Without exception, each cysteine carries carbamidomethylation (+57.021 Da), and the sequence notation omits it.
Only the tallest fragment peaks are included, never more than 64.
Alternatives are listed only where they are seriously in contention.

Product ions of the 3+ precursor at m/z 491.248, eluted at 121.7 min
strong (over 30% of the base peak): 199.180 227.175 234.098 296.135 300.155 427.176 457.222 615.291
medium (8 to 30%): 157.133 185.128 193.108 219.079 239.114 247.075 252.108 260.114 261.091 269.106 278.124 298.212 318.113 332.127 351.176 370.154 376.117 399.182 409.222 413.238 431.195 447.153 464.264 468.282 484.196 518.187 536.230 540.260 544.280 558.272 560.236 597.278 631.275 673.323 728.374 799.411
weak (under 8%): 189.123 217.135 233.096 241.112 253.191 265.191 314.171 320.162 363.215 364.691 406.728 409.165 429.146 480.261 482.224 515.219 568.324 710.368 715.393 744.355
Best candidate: LLADMEALGTHMGL (prob. 99%)
Modified residues: none; Molecular formula: C63H106N16O20S2; Organism: Ruegeria pomeroyi; Order not shown by the fragments: G13-L14
What each peak is: 189.123 -> y2, 320.162 -> y3, 457.222 -> y4, 558.272 -> y5, 615.291 -> y6, 728.374 -> y7, 364.691 -> y7++, 799.411 -> y8, 227.175 -> b2, 298.212 -> b3, 413.238 -> b4, 544.280 -> b5, 673.323 -> b6, 744.355 -> b7, 540.260 -> y5-H2O, 597.278 -> y6-H2O, 710.368 -> y7-H2O, 199.180 -> a2, 278.124 -> internal-GTH-H2O, 296.135 -> internal-GTH, 300.155 -> internal-LAD, 314.171 -> internal-EAL, 318.113 -> internal-ADM, 332.127 -> internal-MEA, 370.154 -> internal-THM, 376.117 -> internal-DME, 409.222 -> internal-LGTH, 427.176 -> internal-GTHM, 431.195 -> internal-LADM, 447.153 -> internal-ADME

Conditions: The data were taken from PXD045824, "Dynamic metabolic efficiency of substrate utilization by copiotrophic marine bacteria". Species in the dataset: Alteromonas macleodii and Ruegeria pomeroyi DSS-3. Recorded for this sample: strain: DSS-3; material: cells; medium: acetate. Digestion protease: trypsin. The data come from Orbitrap Fusion.